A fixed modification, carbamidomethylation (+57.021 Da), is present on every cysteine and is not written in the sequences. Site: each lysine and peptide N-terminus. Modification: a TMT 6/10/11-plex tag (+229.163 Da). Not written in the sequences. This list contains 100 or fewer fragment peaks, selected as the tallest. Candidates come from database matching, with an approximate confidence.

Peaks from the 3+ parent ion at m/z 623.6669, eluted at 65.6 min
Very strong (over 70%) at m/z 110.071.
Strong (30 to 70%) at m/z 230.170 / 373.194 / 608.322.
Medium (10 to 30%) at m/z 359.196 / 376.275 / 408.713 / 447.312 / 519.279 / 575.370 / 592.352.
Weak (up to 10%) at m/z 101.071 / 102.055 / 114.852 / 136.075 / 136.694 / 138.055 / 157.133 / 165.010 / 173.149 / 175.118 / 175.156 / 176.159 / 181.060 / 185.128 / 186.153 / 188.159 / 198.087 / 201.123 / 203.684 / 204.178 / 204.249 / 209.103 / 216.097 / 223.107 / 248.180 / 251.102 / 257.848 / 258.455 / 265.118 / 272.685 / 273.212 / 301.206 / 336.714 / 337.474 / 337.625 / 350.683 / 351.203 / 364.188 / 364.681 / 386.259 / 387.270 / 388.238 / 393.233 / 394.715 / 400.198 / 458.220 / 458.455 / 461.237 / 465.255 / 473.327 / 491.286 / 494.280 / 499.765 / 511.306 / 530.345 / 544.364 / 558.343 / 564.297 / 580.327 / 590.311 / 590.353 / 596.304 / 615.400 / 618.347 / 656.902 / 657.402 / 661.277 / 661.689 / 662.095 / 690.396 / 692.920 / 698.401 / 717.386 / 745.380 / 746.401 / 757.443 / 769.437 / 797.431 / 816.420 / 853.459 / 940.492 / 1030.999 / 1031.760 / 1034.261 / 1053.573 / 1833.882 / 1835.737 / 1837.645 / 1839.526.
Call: YTNHALSYDQAK
Assignment confidence: secure, 99%
PTMs: only the fixed ones
Theoretical neutral mass: 1867.9834 Da
Error: -2.4 ppm
Species: Mus musculus
Observed mass: 1867.979 Da
Order not shown by the fragments: none
Labelled peaks:
- 101.071: imm Q
- 110.071: imm H
- 136.075: imm Y
- 157.133: AL-CO internal
- 185.128: AL internal
- 198.087: TN-H2O internal
- 201.123: LS internal
- 209.103: HA internal
- 216.097: TN internal
- 223.107: SY-CO internal
- 230.170: tag ion
- 251.102: SY internal
- 364.188: b4-H2O++
- 364.681: b4-NH3++
- 373.194: b4++
- 376.275: y1
- 393.233: b1
- 400.198: b5-NH3++
- 408.713: b5++
- 447.312: y2
- 465.255: b6++
- 494.280: b2
- 499.765: b7-H2O++
- 558.343: y3-NH3
- 575.370: y3
- 580.327: a3
- 608.322: b3
- 690.396: y4
- 717.386: a4
- 745.380: b4
- 816.420: b5
- 853.459: y5
- 940.492: y6
- 1053.573: y7

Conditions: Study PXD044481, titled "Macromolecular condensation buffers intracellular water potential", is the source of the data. The specimen is from Mus musculus. Sample conditions: material: primary lung fibroblasts; tmt channels: control, hypoosmotic, hyperosmotic, low temperature, high temperature (duplicates) mixed in one run. The peptides come from proteins digested with trypsin. The mass spectrometer used was Q Exactive, with HCD as the fragmentation method.